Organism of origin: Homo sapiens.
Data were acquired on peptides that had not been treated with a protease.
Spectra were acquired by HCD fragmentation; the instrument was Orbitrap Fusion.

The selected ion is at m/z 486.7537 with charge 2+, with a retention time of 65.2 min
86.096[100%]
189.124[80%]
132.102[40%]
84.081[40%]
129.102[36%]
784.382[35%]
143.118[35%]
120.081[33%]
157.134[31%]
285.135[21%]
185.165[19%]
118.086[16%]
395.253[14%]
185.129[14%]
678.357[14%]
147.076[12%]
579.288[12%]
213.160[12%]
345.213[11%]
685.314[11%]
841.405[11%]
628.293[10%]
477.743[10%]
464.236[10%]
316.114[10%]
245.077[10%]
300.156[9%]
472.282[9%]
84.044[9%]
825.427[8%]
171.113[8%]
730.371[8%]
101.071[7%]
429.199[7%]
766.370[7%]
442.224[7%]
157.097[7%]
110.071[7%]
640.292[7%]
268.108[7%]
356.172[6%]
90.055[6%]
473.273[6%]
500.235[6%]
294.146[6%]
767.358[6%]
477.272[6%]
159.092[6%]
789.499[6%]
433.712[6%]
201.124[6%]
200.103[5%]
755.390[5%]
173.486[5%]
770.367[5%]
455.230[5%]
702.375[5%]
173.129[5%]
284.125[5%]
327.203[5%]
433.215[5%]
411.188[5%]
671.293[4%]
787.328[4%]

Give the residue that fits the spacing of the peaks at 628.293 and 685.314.
The match is glycine (G): gap 57.021, residue mass 57.021.

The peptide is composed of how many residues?
10 residues.

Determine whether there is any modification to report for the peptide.
No, there is none to report.

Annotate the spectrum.
ion	m/z
imm(E-H2O)	84.044
imm(L/I)	86.096
imm(Q)	101.071
internal GV-CO	129.102
y1	132.102
internal GV	157.097
a2	157.134
y2-H2O	171.113
b2	185.129
y2	189.124
internal AQ	200.103
internal DE	245.077
b3	300.156
internal DEA	316.114
y4-H2O	327.203
y4	345.213
b4-H2O	411.188
b4	429.199
y5	473.273
parent-H2O²⁺	477.743
b5	500.235
b6	628.293
b7	685.314
b8-H2O	766.370
b8-NH3	767.358
y8-H2O	770.367
b8	784.382
b9	841.405

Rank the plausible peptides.
ALDEAQGVGL (near certain, 99%)

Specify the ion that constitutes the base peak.
The m/z 86.096 peak is imm(L/I), meaning the immonium ion of leucine or isoleucine.

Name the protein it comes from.
Splicing factor 3B subunit 1 (SF3B1, O75533), residues 24 to 33.